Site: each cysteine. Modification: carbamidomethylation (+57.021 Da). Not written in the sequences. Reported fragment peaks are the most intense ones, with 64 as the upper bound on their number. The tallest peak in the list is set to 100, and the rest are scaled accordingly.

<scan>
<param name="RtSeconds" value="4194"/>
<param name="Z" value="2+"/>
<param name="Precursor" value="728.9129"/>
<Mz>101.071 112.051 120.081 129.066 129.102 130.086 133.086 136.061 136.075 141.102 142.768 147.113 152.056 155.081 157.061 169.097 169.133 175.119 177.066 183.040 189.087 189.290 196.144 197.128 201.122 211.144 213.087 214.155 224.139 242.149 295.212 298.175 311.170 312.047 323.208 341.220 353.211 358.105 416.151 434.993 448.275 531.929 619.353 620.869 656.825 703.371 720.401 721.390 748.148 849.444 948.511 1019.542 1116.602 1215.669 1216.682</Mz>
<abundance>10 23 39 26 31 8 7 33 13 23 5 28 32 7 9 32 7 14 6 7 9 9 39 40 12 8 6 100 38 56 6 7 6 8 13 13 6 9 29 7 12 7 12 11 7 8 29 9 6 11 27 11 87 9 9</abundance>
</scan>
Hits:
#1 QIVPAVETPYLAR: 0.99
Formula: C67H109N17O19
Precursor error: +1.8 ppm
Matched intensity: 54%
Bond coverage: 8 of 12
Source protein: Kinesin-like protein KIF1B (KIF1B, O60333)
Taxon: Homo sapiens
Residues whose order the peaks leave open: Q1-I2, P9-A12
Ion assignments: 101.07 a1, 136.08 Y immonium, 141.10 int PA-CO, 169.10 int PA, 169.13 int VP-CO, 175.12 y1, 197.13 int VP, 214.16 a2, 224.14 b2-H2O, 242.15 b2, 323.21 b3-H2O, 341.22 b3, 619.35 y5, 703.37 y6-NH3, 720.40 y6, 849.44 y7, 948.51 y8, 1019.54 y9, 1116.60 y10, 1215.67 y11, 1216.68 y11 isotope

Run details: Sampled organism(s): Homo sapiens. HEPES/NP-40 lysis, reduction, alkylation, in-solution trypsin digestion, C18 desalting, SCX fractionation, Fe-IMAC phosphopeptide enrichment; EASY-nLC C18 nano-LC on a Q Exactive, positive-mode DDA top-10 HCD, 110 min gradient. Sample conditions: material: primary macrophages; treatment: influenza A virus infection (H3N2 Udorn); time: 6 h; extract: phosphopeptide enrichment (iron affinity); method: Q Exactive positive DDA top10 HCD, 110 min gradient. Method used for fragmentation: HCD.